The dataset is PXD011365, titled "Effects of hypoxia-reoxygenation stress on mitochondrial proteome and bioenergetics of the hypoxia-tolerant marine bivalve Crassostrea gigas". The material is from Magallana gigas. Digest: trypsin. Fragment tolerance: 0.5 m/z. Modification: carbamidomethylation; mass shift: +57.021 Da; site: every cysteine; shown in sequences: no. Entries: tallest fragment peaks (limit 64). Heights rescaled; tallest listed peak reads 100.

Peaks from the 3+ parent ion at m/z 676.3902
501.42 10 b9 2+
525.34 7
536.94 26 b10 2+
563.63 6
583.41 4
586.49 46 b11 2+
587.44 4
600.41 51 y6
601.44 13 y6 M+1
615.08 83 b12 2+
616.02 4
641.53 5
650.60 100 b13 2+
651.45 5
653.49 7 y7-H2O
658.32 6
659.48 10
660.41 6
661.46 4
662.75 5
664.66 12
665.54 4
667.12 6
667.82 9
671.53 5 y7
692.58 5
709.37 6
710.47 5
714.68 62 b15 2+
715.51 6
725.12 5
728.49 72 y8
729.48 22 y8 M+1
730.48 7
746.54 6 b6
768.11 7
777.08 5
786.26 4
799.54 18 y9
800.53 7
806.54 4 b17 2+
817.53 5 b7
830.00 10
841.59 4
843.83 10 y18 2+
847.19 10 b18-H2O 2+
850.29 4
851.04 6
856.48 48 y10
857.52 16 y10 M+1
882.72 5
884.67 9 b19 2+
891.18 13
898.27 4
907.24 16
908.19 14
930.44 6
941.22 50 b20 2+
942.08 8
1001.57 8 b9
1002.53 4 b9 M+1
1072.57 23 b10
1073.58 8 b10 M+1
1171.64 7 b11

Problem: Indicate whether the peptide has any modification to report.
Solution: No modification to report.

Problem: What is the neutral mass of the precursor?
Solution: It comes to 2026.149 Da, via (m/z − 1.00728) × 3.

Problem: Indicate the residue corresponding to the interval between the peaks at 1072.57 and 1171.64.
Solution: The observed gap, 99.07, agrees with the residue mass of valine (V), 99.07.

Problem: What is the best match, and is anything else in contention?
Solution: LVQIEYALAAVGAGAPSVGIK
Posterior probability: 99%